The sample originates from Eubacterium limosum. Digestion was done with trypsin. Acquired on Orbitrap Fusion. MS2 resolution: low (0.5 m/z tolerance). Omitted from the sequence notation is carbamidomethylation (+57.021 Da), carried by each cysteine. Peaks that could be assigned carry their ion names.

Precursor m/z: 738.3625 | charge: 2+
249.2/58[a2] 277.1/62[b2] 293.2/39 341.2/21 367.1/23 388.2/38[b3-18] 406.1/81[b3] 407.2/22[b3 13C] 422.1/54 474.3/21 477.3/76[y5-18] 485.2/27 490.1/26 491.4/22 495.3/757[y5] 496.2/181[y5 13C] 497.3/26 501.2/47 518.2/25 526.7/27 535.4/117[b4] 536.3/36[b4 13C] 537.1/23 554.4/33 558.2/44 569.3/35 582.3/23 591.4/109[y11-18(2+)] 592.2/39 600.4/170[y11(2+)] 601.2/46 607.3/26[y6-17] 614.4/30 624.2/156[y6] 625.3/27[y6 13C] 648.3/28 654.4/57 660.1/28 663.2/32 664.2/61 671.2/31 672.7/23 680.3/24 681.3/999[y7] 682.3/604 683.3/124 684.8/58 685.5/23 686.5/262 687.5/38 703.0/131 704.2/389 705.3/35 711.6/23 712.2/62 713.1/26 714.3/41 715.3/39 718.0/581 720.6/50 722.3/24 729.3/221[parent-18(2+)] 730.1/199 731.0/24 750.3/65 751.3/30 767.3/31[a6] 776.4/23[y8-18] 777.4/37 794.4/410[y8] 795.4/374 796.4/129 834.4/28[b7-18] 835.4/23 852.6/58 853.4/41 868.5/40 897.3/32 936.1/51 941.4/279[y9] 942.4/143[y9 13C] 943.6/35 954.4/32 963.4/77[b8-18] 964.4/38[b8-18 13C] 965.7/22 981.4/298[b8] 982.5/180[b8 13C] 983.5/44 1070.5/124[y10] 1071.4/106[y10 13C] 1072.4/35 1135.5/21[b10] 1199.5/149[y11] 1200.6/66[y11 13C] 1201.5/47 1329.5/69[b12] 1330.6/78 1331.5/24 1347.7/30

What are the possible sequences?
- IYEEFLGEPGGHK (very strong)

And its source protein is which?
Ferredoxin (B2M23_11935, A0AAC9QUW4), residues 556 to 568; it is shared, with other genes numbering 2.